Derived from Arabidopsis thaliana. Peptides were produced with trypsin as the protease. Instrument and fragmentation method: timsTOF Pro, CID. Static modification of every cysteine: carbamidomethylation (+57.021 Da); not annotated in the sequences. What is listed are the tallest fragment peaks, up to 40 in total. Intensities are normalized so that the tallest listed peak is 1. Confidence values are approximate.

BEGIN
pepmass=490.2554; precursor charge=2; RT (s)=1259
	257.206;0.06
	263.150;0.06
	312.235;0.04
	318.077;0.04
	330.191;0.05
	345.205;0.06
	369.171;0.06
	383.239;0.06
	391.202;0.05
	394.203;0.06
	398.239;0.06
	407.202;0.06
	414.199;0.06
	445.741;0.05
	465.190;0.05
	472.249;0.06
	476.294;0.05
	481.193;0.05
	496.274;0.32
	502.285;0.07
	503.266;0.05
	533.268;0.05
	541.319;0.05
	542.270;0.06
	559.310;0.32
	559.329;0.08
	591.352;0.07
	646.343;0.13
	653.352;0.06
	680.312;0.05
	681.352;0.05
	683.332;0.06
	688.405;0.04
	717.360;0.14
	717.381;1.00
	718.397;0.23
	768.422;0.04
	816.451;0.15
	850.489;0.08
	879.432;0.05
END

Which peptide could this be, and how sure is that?
YVASGPMVR
Confidence: 0.99

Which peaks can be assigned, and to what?
502.285 = y4, 559.310 = y5, 646.343 = y6, 717.381 = y7, 816.451 = y8